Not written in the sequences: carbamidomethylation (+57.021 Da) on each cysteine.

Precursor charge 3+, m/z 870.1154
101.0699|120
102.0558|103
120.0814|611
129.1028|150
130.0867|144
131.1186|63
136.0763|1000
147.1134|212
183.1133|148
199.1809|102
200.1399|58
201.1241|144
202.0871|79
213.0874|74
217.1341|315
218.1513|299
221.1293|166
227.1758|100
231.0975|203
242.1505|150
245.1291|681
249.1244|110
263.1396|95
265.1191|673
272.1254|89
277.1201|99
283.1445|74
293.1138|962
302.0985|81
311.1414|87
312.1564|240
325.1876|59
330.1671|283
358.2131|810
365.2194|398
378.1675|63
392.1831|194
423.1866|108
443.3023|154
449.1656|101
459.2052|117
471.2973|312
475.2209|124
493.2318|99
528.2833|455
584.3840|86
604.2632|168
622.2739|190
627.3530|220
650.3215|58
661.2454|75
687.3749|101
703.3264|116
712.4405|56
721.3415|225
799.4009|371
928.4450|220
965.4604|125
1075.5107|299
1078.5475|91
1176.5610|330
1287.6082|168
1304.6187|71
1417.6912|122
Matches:
* YEVTEVPFLILQTFEGDVYFAK, 99%
Theoretical neutral mass: 2607.3149 Da
Bond coverage: 17 of 21
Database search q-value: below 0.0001
Identified fragments: imm. Q at 101.0699, imm. E at 102.0558, imm. F at 120.0814, y1-H2O at 129.1028, y1-NH3 at 130.0867, imm. Y at 136.0763, y1 at 147.1134, y3++ at 183.1133, internal LI-CO at 199.1809, y2-H2O at 200.1399, y2-NH3 at 201.1241, internal TE-H2O at 213.0874, internal PF-CO at 217.1341, y2 at 218.1513, internal TF-CO at 221.1293, internal LI at 227.1758, internal TE at 231.0975, internal LQ at 242.1505, internal PF at 245.1291, internal TF at 249.1244, internal VY at 263.1396, a2 at 265.1191, internal GDV at 272.1254, internal FE at 277.1201, internal YF-CO at 283.1445, b2 at 293.1138, internal EGD at 302.0985, internal YF at 311.1414, internal EVT-H2O at 312.1564, internal EVT at 330.1671, internal PFL at 358.2131, y3 at 365.2194, internal TFE at 378.1675, b3 at 392.1831, internal FEGD at 449.1656, internal PFLI at 471.2973, b4-H2O at 475.2209, b4 at 493.2318, y4 at 528.2833, internal PFLIL at 584.3840, b5-H2O at 604.2632, b5 at 622.2739, y5 at 627.3530, b6-H2O at 703.3264, internal PFLILQ at 712.4405, b6 at 721.3415, y7 at 799.4009, y8 at 928.4450, b8 at 965.4604, y9 at 1075.5107, b9 at 1078.5475, y10 at 1176.5610, y11 at 1304.6187

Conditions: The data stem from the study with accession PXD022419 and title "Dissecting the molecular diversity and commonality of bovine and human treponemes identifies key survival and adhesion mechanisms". Conditions of this sample: material: cell pellet. Enzyme used for proteolysis: trypsin. These spectra were measured on Q Exactive.